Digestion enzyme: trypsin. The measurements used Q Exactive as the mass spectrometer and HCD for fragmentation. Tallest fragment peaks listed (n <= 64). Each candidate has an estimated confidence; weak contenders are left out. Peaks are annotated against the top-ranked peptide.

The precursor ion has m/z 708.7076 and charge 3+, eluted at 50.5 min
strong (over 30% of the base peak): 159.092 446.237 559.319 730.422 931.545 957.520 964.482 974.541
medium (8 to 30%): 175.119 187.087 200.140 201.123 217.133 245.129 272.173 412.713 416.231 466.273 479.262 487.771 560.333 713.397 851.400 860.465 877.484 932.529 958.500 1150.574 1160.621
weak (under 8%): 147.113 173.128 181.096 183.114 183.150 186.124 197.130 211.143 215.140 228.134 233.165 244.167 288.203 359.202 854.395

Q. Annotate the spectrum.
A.
| m/z | ion |
|---|---|
| 159.092 | imm W |
| 173.128 | internal-LS-CO |
| 175.119 | y(1) |
| 183.114 | internal-LS-H2O |
| 201.123 | internal-LS |
| 217.133 | internal-PF-CO |
| 245.129 | internal-PF |
| 272.173 | y(2) |
| 359.202 | y(3) |
| 416.231 | internal-PFK(+43.01) |
| 446.237 | y(4) |
| 479.262 | y(8)-NH3++ |
| 487.771 | y(8)++ |
| 559.319 | y(5) |
| 713.397 | y(6)-NH3 |
| 730.422 | y(6) |
| 851.400 | b(7) |
| 860.465 | y(14)++ |
| 877.484 | y(7) |
| 957.520 | y(8)-NH3 |
| 964.482 | b(8) |
| 974.541 | y(8) |
| 1150.574 | b(9) |
| 1160.621 | y(9) |

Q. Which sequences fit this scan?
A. FKEANNFLWPFK(+43.01)LSSPR
Confidence in the match: 0.90

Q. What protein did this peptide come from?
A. Large ribosomal subunit protein uL30 (Rpl7, P14148), residues 223 to 239.